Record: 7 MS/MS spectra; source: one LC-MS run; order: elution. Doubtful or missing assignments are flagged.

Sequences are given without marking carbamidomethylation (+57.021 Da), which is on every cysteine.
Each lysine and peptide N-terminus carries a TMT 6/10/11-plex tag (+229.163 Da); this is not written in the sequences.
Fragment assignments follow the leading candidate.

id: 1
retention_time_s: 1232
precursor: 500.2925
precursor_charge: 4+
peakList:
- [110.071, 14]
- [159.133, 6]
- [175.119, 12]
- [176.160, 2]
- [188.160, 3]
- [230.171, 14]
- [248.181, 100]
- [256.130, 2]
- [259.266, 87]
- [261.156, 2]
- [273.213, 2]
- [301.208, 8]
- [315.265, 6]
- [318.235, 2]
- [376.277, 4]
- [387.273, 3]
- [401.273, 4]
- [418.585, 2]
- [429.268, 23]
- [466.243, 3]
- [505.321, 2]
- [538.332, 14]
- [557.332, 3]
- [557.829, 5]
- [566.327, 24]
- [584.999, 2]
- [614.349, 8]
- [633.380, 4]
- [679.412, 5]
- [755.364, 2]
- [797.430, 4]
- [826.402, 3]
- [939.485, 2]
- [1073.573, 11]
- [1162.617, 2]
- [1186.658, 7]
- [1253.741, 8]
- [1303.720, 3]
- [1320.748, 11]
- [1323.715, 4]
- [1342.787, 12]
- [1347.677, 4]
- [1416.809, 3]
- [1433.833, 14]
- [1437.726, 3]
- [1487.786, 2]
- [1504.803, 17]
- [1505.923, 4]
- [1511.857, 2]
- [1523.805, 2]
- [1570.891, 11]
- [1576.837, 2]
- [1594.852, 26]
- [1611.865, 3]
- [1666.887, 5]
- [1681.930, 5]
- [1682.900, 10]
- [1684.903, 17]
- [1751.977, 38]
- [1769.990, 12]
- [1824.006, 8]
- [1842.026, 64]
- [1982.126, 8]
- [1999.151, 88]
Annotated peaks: none
Sequence: no confident match

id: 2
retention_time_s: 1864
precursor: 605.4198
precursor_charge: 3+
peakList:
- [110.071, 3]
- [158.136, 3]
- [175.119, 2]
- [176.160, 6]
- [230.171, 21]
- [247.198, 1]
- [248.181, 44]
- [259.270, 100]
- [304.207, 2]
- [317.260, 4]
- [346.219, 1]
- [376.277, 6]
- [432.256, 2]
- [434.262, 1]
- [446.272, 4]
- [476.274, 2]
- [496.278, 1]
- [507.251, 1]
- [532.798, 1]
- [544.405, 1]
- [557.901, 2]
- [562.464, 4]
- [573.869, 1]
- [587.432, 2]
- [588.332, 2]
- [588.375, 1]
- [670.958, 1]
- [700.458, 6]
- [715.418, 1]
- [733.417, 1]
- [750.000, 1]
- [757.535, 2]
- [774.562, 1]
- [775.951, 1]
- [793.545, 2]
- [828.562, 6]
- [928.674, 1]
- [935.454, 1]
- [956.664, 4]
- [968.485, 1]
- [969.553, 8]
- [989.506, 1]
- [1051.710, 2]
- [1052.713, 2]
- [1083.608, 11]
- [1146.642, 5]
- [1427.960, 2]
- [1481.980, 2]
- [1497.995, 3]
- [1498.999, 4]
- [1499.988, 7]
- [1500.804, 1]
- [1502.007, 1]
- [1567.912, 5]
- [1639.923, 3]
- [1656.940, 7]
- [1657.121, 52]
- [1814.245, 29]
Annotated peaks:
y1 +K: 376.277
y4 +PQV: 700.458
b1 +K: 587.432
b3 +GI: 757.535
b4^2 +K: 557.901
precursor: 1814.245
cleaved tag: 230.171
Sequence: KGIKPQVK
Confidence in the match: 0.60

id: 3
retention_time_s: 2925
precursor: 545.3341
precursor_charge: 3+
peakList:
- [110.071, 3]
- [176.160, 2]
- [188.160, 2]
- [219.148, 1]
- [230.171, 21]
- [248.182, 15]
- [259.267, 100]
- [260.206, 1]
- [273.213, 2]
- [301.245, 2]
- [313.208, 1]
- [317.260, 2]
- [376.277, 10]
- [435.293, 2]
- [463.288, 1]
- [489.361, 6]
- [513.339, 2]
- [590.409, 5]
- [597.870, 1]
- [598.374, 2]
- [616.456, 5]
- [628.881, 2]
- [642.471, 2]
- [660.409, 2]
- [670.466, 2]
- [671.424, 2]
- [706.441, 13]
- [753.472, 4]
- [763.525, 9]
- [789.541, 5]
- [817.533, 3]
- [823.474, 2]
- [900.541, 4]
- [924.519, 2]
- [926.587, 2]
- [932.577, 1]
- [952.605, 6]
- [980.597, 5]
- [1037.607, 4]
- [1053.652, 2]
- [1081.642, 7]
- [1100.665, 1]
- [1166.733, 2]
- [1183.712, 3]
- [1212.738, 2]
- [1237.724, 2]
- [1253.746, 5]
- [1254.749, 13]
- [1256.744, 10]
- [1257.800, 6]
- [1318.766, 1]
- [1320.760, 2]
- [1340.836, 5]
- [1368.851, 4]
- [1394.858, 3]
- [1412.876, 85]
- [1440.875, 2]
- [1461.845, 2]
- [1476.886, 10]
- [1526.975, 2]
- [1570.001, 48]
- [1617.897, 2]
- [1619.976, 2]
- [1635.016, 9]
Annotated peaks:
y1 +K: 376.277
y2 +I: 489.361
y3 +T: 590.409
y4 +Y: 753.472
y5 +F: 900.541
y6 +K: 1257.800
b2-CH4SO: 670.466
b3-CH4SO: 817.533
b4-CH4SO: 980.597
b5-CH4SO: 1081.642
cleaved tag: 230.171
Sequence: M(ox)KFYTIK
Confidence in the match: 0.90
Theoretical neutral mass: 1632.9882 Da | Precursor mass error: -4.7 ppm | Bonds covered: 6 of 6 | Source protein: Stage V sporulation protein M (spoVM, P37817)

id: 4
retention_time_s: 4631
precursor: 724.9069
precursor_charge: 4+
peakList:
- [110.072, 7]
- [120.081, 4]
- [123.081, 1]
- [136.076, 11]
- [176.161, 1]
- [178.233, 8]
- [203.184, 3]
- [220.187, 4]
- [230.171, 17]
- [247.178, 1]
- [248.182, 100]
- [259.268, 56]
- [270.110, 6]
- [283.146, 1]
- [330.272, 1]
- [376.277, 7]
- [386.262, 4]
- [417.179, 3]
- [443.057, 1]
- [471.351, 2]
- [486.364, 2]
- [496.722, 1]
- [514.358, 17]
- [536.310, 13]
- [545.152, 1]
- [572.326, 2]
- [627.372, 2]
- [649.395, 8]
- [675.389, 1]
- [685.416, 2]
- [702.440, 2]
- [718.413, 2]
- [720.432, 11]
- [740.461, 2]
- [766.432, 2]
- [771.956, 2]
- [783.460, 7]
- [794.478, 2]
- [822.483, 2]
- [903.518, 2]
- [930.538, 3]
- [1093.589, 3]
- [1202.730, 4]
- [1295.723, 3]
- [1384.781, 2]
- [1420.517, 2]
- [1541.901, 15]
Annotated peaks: none
Sequence: not identified

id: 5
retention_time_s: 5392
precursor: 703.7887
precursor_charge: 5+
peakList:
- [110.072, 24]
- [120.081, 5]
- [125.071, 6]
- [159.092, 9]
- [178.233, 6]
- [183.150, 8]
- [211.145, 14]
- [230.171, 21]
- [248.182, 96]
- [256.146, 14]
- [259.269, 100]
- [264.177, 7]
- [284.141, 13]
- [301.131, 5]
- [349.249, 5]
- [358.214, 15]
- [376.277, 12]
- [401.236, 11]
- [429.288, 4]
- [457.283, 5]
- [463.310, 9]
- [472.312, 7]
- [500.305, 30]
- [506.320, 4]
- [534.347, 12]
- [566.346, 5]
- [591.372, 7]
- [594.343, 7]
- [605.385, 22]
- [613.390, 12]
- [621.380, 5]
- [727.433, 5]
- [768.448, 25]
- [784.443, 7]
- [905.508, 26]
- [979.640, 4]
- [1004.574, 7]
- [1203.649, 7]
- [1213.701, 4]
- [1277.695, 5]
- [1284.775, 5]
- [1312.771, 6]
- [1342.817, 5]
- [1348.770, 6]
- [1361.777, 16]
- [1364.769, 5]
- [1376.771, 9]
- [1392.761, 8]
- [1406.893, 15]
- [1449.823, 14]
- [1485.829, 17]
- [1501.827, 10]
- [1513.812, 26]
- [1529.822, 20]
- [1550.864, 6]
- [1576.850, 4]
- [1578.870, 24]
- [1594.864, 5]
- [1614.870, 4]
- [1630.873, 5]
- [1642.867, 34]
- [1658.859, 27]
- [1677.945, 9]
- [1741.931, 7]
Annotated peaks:
y1 +K: 376.277
y2 +S: 463.310
y3 +A: 534.347
y4 +A: 605.385
y5 +Y: 768.448
y6 +H: 905.508
y7 +V: 1004.574
y10 +PLF: 1361.777
y20-NH3^2: 1392.761
PLF internal: 358.214
PLFV internal: 457.283
PLFVH internal: 594.343
immonium H: 110.072
immonium F: 120.081
immonium W: 159.092
cleaved tag: 230.171
Sequence: GTVINM(ox)SSVHEKIPWPLFVHYAASK
Confidence in the match: 0.90
Theoretical neutral mass: 3513.9415 Da | Precursor mass error: -9.8 ppm | Bonds covered: 8 of 24 | Source protein: glucose 1-dehydrogenase [NAD(P)(+)] (Q9F5L5)

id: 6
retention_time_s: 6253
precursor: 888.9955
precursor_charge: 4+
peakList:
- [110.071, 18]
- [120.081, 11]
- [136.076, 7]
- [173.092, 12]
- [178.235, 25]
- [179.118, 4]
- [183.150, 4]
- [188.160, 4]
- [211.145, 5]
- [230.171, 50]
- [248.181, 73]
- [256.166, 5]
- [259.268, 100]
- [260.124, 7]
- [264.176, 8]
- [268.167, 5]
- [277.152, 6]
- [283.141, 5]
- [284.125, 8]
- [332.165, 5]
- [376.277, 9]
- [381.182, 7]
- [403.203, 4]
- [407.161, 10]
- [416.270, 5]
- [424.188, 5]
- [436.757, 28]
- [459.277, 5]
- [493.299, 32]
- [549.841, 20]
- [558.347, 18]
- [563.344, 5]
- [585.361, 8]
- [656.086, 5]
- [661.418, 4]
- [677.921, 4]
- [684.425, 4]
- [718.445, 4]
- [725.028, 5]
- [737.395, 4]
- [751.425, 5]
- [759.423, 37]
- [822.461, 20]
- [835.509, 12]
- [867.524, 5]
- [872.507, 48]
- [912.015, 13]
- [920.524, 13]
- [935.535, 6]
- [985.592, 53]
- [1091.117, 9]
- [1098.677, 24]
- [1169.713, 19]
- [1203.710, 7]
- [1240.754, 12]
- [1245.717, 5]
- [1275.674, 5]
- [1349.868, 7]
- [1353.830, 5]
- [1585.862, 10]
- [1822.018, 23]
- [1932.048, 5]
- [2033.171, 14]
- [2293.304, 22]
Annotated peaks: none
Sequence: unassigned

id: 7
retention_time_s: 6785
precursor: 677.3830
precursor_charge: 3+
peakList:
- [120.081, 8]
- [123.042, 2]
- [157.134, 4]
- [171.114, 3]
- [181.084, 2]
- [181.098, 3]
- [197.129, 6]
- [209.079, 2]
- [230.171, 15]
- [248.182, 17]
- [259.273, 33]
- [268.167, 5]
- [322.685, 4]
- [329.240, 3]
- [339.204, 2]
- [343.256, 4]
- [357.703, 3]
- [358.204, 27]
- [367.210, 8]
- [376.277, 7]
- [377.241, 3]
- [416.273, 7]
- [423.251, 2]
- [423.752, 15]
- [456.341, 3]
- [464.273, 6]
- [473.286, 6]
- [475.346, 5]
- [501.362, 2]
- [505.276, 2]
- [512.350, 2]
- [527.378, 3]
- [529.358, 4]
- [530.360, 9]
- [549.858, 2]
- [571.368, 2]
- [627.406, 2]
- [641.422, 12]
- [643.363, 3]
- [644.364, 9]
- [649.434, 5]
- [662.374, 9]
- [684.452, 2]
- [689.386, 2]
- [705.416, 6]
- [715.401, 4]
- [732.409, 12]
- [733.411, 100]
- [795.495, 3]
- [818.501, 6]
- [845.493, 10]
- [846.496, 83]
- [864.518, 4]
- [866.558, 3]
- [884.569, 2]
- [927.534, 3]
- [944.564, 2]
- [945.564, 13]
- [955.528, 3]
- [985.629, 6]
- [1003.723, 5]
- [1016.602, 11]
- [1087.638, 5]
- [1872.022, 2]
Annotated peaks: none
Sequence: none found

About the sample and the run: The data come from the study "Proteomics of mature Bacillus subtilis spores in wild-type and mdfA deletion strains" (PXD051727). Sample: Bacillus subtilis PY79. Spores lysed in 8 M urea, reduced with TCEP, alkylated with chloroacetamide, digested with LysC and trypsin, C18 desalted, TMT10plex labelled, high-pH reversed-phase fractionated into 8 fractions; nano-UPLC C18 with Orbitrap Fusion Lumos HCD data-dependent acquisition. Sample conditions: strain: PY79; material: mature spores; extract: high pH reversed-phase peptide fraction; fraction: 8. The proteins underwent trypsin digestion.